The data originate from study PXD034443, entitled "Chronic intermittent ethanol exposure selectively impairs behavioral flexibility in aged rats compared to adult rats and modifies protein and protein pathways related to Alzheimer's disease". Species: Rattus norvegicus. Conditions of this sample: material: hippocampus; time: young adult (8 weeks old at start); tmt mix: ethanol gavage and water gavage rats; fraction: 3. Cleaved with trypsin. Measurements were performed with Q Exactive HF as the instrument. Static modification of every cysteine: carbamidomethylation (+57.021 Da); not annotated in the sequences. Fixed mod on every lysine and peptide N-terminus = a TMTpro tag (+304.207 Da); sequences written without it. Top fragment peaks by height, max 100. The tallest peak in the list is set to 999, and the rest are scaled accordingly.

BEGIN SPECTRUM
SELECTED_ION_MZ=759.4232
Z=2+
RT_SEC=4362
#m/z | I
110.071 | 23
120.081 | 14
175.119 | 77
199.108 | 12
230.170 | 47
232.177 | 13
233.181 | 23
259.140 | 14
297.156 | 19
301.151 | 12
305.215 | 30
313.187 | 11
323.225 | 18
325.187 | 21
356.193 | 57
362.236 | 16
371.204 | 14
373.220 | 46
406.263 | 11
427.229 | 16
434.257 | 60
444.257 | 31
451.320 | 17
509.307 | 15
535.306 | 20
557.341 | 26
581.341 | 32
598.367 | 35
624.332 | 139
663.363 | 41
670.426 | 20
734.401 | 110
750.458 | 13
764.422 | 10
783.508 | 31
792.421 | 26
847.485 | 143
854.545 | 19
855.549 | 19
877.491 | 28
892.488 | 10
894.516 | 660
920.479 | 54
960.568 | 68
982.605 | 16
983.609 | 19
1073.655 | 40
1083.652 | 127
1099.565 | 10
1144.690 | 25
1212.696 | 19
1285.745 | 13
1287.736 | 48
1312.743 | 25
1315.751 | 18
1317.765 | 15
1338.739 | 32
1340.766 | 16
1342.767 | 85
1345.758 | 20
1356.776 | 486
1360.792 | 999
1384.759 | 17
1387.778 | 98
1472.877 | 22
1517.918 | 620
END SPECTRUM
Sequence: GFDPAQPLNVR (confident, 99%)
Modifications: only the fixed ones
Calculated mass: 1516.8323 Da
Cleavages seen: 6 of 10
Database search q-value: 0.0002
Protein: Nucleoporin 160 (Nup160, D3ZBL6)
Position in protein: 660-670
Organism: Rattus norvegicus
Observed mass: 1516.832 Da
Fragment assignments: imm F (120.081) | y1 (175.119) | PAQ internal (297.156) | cleaved tag (305.215) | PLN internal (325.187) | b1 (362.236) | y3-NH3 (371.204) | b2 (509.307) | y5-NH3 (581.341) | y5 (598.367) | b3 (624.332) | a5 (764.422) | b5 (792.421) | y8-NH3 (877.491) | a6 (892.488) | y8 (894.516) | b6 (920.479)